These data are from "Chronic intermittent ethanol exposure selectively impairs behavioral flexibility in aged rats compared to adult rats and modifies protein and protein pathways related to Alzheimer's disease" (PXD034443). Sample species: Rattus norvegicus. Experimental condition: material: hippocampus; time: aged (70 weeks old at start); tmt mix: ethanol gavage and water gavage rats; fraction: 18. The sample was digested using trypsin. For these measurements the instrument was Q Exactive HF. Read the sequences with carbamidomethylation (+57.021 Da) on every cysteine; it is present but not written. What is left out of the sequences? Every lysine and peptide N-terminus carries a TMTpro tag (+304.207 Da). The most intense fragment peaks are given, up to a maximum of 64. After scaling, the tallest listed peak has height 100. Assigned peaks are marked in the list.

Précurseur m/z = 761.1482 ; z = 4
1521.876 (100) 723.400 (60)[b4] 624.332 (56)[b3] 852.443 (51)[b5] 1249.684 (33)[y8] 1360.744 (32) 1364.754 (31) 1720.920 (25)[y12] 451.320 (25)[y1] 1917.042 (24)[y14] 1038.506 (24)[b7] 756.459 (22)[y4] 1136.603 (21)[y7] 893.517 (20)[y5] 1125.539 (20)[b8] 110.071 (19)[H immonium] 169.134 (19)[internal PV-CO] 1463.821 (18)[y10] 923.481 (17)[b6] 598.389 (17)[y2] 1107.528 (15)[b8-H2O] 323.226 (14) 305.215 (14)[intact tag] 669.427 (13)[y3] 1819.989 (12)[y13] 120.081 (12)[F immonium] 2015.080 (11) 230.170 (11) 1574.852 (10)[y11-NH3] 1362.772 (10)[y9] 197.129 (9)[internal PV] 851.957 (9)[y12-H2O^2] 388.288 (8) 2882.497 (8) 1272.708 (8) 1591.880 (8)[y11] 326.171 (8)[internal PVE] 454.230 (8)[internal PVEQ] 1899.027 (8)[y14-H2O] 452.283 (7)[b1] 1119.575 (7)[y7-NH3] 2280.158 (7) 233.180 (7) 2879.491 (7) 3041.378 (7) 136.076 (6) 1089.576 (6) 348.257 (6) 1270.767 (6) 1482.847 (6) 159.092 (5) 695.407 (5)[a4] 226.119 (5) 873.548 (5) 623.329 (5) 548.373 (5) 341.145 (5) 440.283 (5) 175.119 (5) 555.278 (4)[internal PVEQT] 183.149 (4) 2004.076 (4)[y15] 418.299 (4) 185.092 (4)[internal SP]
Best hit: FGDVEADSPVEQTIIQDHSAFK
Assignment confidence: 99%
PTMs: only the fixed ones | Monoisotopic mass: 3040.5639 Da | Error: -0.1 ppm | Explained intensity: 66% | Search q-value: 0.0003 | From protein: Dmx-like 2 (Dmxl2, F1M3W5) | Residues: 1282-1303 | Measured neutral mass: 3040.564 Da